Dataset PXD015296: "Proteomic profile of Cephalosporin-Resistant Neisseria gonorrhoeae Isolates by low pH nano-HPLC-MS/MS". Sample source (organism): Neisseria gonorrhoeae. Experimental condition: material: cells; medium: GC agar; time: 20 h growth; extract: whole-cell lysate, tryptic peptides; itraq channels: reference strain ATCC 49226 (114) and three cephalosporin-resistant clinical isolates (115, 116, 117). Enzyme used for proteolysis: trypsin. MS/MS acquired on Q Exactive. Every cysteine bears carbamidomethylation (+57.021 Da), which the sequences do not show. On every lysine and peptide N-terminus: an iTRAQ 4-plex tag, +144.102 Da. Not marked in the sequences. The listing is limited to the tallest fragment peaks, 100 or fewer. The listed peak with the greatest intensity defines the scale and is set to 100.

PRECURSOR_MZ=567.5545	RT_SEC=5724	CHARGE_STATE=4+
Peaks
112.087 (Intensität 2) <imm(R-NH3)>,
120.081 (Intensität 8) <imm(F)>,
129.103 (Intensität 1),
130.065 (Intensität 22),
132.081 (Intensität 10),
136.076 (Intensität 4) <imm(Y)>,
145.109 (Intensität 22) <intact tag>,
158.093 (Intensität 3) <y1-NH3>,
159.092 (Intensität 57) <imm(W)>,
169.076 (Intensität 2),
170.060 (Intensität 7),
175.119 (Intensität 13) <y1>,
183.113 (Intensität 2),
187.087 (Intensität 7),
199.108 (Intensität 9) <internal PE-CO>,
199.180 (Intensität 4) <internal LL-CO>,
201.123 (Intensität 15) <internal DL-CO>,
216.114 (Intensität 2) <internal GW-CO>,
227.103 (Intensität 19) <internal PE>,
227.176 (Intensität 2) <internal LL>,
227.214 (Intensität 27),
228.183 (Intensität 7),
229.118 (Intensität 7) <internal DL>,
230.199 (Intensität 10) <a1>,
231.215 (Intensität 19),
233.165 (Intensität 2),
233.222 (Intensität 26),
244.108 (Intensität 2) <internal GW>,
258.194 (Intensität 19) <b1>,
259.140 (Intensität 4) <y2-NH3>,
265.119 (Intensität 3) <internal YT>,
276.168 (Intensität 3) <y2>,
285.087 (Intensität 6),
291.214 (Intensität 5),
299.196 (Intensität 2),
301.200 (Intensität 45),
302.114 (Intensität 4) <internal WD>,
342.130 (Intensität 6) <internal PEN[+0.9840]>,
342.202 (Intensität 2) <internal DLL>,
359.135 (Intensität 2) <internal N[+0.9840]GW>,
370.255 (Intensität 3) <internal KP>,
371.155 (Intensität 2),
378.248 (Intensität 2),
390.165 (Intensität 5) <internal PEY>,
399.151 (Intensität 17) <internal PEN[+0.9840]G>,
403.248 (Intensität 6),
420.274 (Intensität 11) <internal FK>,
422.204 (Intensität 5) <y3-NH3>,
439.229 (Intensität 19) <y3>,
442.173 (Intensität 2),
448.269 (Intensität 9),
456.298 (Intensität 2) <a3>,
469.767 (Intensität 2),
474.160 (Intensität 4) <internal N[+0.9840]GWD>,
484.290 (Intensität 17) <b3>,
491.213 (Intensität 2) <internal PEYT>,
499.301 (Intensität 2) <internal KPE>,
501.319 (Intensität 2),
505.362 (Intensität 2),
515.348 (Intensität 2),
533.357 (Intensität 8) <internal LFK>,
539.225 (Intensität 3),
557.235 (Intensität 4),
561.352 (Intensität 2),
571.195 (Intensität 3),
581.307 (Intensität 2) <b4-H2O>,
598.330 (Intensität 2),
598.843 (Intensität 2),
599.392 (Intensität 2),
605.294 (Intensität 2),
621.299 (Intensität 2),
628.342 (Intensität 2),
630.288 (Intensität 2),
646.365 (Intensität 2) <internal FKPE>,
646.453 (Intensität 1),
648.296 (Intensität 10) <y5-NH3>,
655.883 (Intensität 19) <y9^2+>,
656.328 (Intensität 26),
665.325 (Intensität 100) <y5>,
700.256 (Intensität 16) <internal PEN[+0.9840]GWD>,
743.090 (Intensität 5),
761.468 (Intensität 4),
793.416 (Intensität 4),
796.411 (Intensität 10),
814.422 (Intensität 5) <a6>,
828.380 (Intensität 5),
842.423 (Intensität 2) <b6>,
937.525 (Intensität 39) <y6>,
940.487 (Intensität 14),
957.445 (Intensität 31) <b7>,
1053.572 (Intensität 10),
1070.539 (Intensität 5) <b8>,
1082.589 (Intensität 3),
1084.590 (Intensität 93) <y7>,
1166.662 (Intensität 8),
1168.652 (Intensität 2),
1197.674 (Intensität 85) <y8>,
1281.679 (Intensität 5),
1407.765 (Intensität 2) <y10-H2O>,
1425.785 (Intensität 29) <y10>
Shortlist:
#1 LPEN[+0.9840]GWDLLFKPEYTR, 0.80